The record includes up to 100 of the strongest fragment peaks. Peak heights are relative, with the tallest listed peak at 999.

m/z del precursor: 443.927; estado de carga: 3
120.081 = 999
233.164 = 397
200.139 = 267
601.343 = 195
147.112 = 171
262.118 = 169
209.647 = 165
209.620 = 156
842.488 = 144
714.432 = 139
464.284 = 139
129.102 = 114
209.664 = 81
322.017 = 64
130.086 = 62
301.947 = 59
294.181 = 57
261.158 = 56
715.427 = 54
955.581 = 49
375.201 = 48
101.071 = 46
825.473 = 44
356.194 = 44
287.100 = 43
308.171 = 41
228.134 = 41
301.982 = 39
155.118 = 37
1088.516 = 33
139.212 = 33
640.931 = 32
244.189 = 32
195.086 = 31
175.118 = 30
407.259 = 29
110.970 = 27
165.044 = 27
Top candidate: LFNLQLHGLFK (high, 99%)
Precursor neutral mass: 1328.759 Da
Order not shown by the fragments: L1-F2
Peak annotations: 147.112 -> y1+, 294.181 -> y2+, 407.259 -> y3+, 464.284 -> y4+, 601.343 -> y5+, 714.432 -> y6+, 842.488 -> y7+, 955.581 -> y8+, 261.158 -> b2+, 375.201 -> b3+, 129.102 -> y1-H2O+, 130.086 -> y1-NH3+, 825.473 -> y7-NH3+, 233.164 -> a2+, 195.086 -> HG internal, 200.139 -> NL-CO internal, 228.134 -> NL internal, 262.118 -> FN internal, 308.171 -> LHG internal, 356.194 -> NLQ internal, 101.071 -> imm(Q), 120.081 -> imm(F)

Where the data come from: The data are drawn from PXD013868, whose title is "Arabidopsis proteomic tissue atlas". Sample: Arabidopsis thaliana. Recorded for this sample: strain: Columbia-0; genotype: wild type. Cleavage enzyme: trypsin. Fragmentation: HCD; instrument: Q Exactive HF.